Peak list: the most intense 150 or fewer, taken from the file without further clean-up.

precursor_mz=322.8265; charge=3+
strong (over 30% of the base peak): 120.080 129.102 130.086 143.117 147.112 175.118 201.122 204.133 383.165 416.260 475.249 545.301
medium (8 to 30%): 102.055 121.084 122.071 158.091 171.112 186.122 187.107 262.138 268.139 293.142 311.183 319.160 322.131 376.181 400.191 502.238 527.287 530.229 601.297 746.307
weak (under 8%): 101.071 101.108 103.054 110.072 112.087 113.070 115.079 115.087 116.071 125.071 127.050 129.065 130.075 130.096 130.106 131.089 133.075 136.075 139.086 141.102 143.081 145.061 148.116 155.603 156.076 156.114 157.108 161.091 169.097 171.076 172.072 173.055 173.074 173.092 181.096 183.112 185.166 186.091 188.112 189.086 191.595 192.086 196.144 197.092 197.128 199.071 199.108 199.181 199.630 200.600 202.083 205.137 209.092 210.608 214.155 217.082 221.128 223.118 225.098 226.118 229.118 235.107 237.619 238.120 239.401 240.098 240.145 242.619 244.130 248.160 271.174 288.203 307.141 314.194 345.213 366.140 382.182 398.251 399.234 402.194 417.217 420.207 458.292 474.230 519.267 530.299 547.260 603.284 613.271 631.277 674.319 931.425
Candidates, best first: {"QRDFTDGK": 0.98}
Calculated monoisotopic mass: 965.4567 Da; Mass error: +1.0 ppm; Intensity explained: 47%; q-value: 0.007; From protein: Ribosomal 40S subunit protein S18A (DASC09_021080, A0AAV5QKU0); Measured neutral mass: 965.458 Da; Order not shown by the fragments: Q1-D3
Annotation: imm(F) 120.080 | y1-H2O 129.102 | y2 204.133 | b3-NH3 383.165 | y1 147.112 | y1-NH3 130.086 | y3 319.160 | b2-NH3 268.139 | y2-H2O 186.122 | b3 400.191 | y2-NH3 187.107 | b4-NH3 530.229 | b6-NH3 746.307 | imm(F) 13C 121.084 | y4 420.207 | y2 13C 205.137 | imm(R-NH3) 112.087 | a1 101.071 | b3-H2O++ 191.595 | a4 519.267 | b4 547.260 | imm(K) 101.108 | y4++ 210.608 | b3-H2O 382.182 | b3++ 200.600 | y4-H2O 402.194 | b5-NH3 631.277 | b3-NH3++ 192.086 | y1-NH3 13C 131.089 | y2-NH3 13C 188.112 | y1 13C 148.116

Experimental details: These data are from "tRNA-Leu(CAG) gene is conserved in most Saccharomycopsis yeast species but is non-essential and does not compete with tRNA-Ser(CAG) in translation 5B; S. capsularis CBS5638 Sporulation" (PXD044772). This one is from Saccharomycopsis capsularis. Sample details: strain: CBS5638; material: cells; treatment: sporulation; time: 24 days; medium: YM agar. The protease used was trypsin. For these measurements the instrument was Q Exactive. Fragments with a clear isotope pattern were recalculated as singly charged ions.